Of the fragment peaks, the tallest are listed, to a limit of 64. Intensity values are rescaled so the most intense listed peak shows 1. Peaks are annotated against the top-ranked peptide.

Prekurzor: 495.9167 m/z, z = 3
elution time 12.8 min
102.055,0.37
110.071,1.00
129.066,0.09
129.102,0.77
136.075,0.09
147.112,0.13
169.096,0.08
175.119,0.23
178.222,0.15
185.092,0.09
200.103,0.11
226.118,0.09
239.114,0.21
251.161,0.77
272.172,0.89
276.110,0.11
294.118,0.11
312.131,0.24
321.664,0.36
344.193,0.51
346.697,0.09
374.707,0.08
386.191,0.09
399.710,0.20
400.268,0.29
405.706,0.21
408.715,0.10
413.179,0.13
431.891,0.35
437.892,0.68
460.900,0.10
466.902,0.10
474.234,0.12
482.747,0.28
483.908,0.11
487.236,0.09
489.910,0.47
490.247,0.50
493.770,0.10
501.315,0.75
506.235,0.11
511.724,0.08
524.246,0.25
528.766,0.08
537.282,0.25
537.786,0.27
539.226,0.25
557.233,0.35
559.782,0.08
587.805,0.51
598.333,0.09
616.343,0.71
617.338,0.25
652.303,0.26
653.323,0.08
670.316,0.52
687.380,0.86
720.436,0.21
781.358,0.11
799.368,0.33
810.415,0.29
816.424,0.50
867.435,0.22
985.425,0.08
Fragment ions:
m/z 175.119: y1
m/z 272.172: y2
m/z 400.268: y3
m/z 501.315: y4
m/z 251.161: y4^2
m/z 616.343: y5
m/z 687.380: y6
m/z 344.193: y6^2
m/z 816.424: y7
m/z 408.715: y7^2
m/z 493.770: y9^2
m/z 537.282: y10^2
m/z 587.805: y11^2
m/z 437.892: y12^3
m/z 466.902: y13^3
m/z 312.131: b3
m/z 413.179: b4
m/z 557.233: b6
m/z 670.316: b7
m/z 985.425: b10
m/z 598.333: y5-H2O
m/z 399.710: y7-H2O^2
m/z 528.766: y10-NH3^2
m/z 294.118: b3-H2O
m/z 539.226: b6-H2O
m/z 652.303: b7-H2O
m/z 489.910: prec-H2O^3
m/z 239.114: internal HT
m/z 102.055: imm E
m/z 110.071: imm H
m/z 490.247: prec-H2O^3 M+1
m/z 537.786: y10^2 M+1
m/z 617.338: y5 M+1
Best candidate: SSHTSGIEADTKPR
How sure: 0.99
Modifications: none | Formula: C60H100N20O24 | Calculated monoisotopic mass: 1484.7219 Da | Matched intensity: 70% | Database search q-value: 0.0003

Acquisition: Sample conditions: run type: standard; material: synthetic tryptic peptide pool. MS2 spectra: HCD, acquired on Orbitrap Fusion ETD. Material: synthetic peptides.